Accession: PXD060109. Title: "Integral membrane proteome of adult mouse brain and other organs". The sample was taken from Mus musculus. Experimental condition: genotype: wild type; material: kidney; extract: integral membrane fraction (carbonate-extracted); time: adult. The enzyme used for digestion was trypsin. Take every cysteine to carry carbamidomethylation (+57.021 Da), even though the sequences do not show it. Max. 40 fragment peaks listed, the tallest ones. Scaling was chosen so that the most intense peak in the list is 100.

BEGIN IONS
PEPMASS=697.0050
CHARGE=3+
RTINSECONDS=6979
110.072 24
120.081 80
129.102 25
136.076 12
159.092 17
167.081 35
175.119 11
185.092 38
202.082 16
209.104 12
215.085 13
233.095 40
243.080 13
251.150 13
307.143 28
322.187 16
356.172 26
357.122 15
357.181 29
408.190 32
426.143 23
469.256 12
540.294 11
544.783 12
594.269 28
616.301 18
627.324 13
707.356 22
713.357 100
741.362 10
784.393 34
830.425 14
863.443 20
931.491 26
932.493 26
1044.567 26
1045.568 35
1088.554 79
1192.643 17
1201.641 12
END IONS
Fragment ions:
ion	m/z
y2	307.143
y3	408.190
y4	594.269
y5	707.356
y7	863.443
y9	1088.554
y9^2+	544.783
y10	1201.641
y1-H2O	129.102
b2-H2O	243.080
b3-H2O	357.122
a2	233.095
int(AH)	209.104
int(HL)	251.150
int(AHL)	322.187
int(FAH)	356.172
int(FAHL)	469.256
immonium H	110.072
immonium F	120.081
immonium W	159.092
Candidates:
1. EMNSAFAHLPQGVLWTCK (90%)
Modified residues: only the fixed ones; Chemical formula: C93H141N25O26S2; Theoretical neutral mass: 2087.9921 Da; Share of listed intensity explained: 51%; Bond coverage: 7 of 17; Order not fixed by the main ion series: E1-H8, P10-Q11, G12-V13, C17-K18
Probably mixed in: NSDLKPYIIFIAPPSQER (3+, m/z 696.71): y1 175.119, b2 202.082, y5 616.301, y6 713.357, y7 784.393, b8 931.491, b9 1044.567